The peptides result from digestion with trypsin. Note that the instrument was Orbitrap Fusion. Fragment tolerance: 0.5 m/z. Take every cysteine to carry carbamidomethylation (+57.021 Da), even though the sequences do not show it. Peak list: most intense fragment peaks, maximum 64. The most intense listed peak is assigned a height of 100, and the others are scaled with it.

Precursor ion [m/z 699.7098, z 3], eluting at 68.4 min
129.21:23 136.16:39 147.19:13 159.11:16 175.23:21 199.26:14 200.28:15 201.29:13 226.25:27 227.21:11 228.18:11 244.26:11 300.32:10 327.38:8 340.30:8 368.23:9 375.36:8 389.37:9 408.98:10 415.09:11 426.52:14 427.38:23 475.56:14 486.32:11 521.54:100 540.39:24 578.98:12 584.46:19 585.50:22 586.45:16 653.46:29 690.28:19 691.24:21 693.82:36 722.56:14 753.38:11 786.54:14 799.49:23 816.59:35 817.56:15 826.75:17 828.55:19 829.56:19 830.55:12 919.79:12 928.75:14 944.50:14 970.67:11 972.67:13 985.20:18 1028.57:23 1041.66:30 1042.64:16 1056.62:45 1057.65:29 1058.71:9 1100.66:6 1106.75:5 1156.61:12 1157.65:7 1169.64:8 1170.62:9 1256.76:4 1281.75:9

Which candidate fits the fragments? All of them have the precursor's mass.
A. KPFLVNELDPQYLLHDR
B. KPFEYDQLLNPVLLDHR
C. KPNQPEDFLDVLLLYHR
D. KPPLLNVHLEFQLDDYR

KPFLVNELDPQYLLHDR, candidate A.

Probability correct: 99%
Peak labels:
175.23: y1+
427.38: y3+
540.39: y4+
653.46: y5+
327.38: y5++
816.59: y6+
408.98: y6++
944.50: y7+
1041.66: y8+
521.54: y8++
1156.61: y9+
578.98: y9++
985.20: y16++
226.25: b2+
486.32: b4+
585.50: b5+
828.55: b7+
415.09: b7++
1056.62: b9+
1281.75: b11+
799.49: y6-NH3+
693.82: prec-H2O+++
136.16: immonium Y
817.56: y6+ M+1
1042.64: y8+ M+1
1057.65: b9+ M+1
1157.65: y9+ M+1